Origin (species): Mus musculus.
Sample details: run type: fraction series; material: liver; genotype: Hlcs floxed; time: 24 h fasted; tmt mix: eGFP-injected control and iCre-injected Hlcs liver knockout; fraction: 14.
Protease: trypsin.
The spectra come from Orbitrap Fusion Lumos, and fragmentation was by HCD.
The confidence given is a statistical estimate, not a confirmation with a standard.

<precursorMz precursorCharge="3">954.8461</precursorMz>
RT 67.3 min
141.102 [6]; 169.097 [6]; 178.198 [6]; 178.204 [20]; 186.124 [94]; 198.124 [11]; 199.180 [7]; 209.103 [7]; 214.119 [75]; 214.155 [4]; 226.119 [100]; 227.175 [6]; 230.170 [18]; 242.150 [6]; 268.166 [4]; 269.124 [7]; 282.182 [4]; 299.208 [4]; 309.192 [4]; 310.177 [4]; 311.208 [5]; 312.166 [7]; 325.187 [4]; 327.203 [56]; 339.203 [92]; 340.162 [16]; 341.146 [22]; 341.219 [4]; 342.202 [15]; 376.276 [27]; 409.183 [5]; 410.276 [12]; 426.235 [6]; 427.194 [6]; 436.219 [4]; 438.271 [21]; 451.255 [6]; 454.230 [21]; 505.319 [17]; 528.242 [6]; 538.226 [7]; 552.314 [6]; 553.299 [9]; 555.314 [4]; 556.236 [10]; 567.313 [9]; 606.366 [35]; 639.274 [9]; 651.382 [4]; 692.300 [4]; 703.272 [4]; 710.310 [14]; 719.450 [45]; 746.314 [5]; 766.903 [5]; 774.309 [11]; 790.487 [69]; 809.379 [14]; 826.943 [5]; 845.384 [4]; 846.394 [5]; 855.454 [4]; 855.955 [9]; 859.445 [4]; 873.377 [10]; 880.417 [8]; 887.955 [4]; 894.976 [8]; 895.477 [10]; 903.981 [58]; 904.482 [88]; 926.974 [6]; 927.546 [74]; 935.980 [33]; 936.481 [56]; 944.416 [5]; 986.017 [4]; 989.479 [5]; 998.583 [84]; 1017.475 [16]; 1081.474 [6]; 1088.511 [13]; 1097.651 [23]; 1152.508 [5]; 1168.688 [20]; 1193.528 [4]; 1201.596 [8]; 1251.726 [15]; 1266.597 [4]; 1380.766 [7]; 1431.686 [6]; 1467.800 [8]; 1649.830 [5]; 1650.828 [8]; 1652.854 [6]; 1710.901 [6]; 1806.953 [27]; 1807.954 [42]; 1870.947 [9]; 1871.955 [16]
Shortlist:
#1 NVLLDPQLVPGGGASEM(ox)AVAHALTEK(tmt) - 75%
#2 NVLLDPQLVP(ox)GGGASEMAVAHALTEK(tmt) - 25%
Source protein: T-complex protein 1 subunit gamma (Cct3, P80318); Protein positions: 400-425
Assigned peaks for the leading candidate: {"186.12": "a2", "339.20": "internal-PQL", "904.48": "y17-CH4SO^2+ isotope", "998.58": "y7", "214.12": "b2", "927.55": "y6", "790.49": "y5", "903.98": "y17-CH4SO^2+", "327.20": "b3", "936.48": "y17^2+ isotope", "719.45": "y4", "1807.95": "y17-CH4SO isotope", "606.37": "y3", "935.98": "y17^2+", "1806.95": "y17-CH4SO", "376.28": "y1", "1097.65": "y8", "341.15": "internal-DPQ", "454.23": "internal-LDPQ", "438.27": "internal-PQLV", "1168.69": "y9", "230.17": "intact tag", "505.32": "y2", "1871.96": "y17 isotope", "340.16": "internal-PGGGA", "1251.73": "y10-CH4SO", "342.20": "internal-LLD", "1870.95": "y17", "1467.80": "y12-CH4SO", "269.12": "internal-PGGG", "1380.77": "y11-CH4SO", "427.19": "internal-PGGGAS", "242.15": "internal-AVA", "926.97": "y17-H2O^2+", "555.31": "b5", "310.18": "b3-NH3", "299.21": "a3", "341.22": "internal-QLV", "309.19": "b3-H2O"}